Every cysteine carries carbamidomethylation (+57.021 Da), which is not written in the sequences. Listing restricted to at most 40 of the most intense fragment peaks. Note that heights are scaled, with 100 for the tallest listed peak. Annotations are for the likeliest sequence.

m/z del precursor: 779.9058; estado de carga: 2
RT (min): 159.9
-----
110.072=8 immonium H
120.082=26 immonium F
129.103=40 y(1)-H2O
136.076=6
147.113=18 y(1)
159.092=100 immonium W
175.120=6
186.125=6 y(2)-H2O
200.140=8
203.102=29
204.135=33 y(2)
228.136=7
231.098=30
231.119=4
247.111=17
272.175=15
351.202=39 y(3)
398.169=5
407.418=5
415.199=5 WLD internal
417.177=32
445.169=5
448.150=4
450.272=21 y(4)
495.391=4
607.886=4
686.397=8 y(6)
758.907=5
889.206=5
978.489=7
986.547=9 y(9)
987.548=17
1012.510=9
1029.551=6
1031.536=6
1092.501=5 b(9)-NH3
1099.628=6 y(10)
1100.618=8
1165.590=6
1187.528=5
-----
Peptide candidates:
1) [Carbamyl]-TEWLDGKHVVFGK [very likely, 85%]
2) TEWLDGK[Carbamyl]HVVFGK [long shot, 10%]
Modified residues: carbamylation on the N-terminus
Calculated monoisotopic mass: 1557.7940 Da
Precursor error: +2.0 ppm
Bond coverage: 7 of 12
Protein: Peptidyl-prolyl cis-trans isomerase A (PPIA, P62937)
Species: Homo sapiens
Measured neutral mass: 1557.797 Da
Order not fixed by the main ion series: T1-W3, D5-K7, H8-V9

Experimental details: The sample derives from Homo sapiens. Proteolysis was carried out with trypsin. Ion dissociation was performed by HCD.